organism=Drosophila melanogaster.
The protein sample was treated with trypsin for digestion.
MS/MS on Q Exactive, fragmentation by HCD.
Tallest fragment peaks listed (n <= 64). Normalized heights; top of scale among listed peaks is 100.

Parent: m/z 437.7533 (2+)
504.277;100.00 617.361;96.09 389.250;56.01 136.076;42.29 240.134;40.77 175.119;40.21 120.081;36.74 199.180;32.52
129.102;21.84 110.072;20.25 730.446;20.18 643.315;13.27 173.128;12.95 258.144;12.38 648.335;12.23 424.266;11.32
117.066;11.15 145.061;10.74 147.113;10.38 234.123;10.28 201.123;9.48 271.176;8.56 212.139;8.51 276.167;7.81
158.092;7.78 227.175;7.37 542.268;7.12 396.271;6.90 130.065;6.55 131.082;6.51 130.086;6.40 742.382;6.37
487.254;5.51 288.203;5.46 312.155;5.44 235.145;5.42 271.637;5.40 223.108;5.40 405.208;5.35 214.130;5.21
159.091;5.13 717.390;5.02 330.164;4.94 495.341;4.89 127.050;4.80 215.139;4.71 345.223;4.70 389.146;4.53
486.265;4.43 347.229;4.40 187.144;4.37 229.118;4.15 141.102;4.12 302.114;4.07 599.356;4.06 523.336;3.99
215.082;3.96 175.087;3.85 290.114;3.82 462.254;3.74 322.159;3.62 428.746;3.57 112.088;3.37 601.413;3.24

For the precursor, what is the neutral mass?
873.492 Da, found by subtracting 1.00728 from the m/z and multiplying the difference by 2.

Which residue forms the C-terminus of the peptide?
Arginine, i.e. R.

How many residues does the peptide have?
Length: 8 residues.

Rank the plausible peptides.
* GSLLDTLR | confident, 99%

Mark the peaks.
- 112.088: Imm-R-NH3
- 117.066: a2
- 127.050: b2-H2O
- 145.061: b2
- 158.092: y1-NH3
- 173.128: internal-SL-CO
- 175.119: y1
- 187.144: internal-TL-CO
- 199.180: internal-LL-CO
- 201.123: internal-SL
- 215.139: internal-TL
- 227.175: internal-LL
- 229.118: internal-LD
- 240.134: b3-H2O
- 258.144: b3
- 271.176: y2-NH3
- 288.203: y2
- 312.155: internal-LDT-H2O
- 330.164: internal-LDT
- 389.250: y3
- 428.746: precursor-H2O²⁺
- 486.265: y4-H2O
- 487.254: y4-NH3
- 504.277: y4
- 599.356: y5-H2O
- 617.361: y5
- 730.446: y6

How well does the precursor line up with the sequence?
Theoretical m/z 437.7533; mass error +0.1 ppm.